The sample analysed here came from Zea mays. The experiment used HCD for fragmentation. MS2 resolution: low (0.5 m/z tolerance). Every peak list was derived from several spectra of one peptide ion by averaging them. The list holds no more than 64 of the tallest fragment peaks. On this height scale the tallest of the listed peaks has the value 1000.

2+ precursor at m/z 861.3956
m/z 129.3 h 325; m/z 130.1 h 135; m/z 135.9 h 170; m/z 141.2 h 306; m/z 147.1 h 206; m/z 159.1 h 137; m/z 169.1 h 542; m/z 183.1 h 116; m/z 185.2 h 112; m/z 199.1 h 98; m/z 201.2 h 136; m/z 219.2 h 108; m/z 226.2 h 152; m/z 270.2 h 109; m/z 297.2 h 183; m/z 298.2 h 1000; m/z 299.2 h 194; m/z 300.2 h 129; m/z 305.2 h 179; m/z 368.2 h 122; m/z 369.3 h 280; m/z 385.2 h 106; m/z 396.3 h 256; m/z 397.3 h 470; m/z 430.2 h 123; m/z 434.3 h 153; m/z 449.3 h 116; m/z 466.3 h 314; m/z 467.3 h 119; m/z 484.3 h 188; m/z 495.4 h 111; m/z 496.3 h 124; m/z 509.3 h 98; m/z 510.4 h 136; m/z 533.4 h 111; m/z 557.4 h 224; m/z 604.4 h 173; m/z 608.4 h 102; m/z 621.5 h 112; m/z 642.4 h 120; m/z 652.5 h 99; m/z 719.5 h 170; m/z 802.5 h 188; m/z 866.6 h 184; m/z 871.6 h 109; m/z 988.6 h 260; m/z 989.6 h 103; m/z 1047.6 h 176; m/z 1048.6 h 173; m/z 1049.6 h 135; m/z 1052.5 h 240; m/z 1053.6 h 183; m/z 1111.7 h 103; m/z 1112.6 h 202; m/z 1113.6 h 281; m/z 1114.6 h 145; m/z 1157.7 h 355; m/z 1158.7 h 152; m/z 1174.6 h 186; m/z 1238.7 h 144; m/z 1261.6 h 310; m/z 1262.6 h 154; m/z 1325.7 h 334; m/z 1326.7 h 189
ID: PAEVSWWM(ox)DAVESAK, probability 0.98
PTMs: oxidation on M8 | Chemical formula: C77H112N18O25S | Calculated mass: 1720.7767 Da | Share of listed intensity explained: 47% | Order not shown by the fragments: P1-A2, W7-M8, S13-A14
Fragment assignments: 147.1 y1, 305.2 y3, 434.3 y4, 533.4 y5, 604.4 y6, 719.5 y7, 1052.5 y9, 1238.7 y10, 1325.7 y11, 169.1 b2, 298.2 b3, 397.3 b4, 484.3 b5, 201.2 y2-NH3, 466.3 b5-H2O, 141.2 a2, 270.2 a3, 369.3 a4, 642.4 a6, 159.1 immonium W, 467.3 b5-H2O iso1, 1053.6 y9 iso1, 1326.7 y11 iso1